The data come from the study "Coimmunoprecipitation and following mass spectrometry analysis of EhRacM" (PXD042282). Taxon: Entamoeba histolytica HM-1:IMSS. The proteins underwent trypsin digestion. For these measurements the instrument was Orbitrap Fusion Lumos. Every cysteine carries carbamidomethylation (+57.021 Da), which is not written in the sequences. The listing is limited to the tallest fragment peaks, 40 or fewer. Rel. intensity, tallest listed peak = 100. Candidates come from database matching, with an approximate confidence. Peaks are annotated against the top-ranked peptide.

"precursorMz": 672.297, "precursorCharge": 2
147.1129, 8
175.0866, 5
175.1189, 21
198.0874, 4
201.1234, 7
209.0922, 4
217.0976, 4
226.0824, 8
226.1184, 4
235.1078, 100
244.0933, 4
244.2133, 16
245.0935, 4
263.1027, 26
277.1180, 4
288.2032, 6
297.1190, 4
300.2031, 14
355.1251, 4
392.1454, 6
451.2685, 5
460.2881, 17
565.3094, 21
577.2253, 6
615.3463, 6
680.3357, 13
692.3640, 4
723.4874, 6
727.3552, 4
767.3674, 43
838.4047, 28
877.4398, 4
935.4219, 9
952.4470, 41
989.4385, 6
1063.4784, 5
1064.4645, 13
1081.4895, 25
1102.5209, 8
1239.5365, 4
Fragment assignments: 175.1189 -> y(1) | 288.2032 -> y(2) | 451.2685 -> y(3) | 565.3094 -> y(4) | 680.3357 -> y(5) | 767.3674 -> y(6) | 838.4047 -> y(7) | 952.4470 -> y(8) | 1081.4895 -> y(9) | 263.1027 -> b(2) | 392.1454 -> b(3) | 577.2253 -> b(5) | 935.4219 -> y(8)-17 | 1063.4784 -> y(9)-18 | 1064.4645 -> y(9)-17 | 245.0935 -> b(2)-18 | 235.1078 -> a(2) | 226.0824 -> int. EN-18 | 244.0933 -> int. EN | 277.1180 -> int. FE
Call: DFENASDNYLR, probability 99%
Calculated monoisotopic mass: 1342.5790 Da
Explained intensity: 75%
Bond coverage: 9 of 10
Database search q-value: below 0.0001
Species: Entamoeba histolytica
Residues the ladder does not order: D1-F2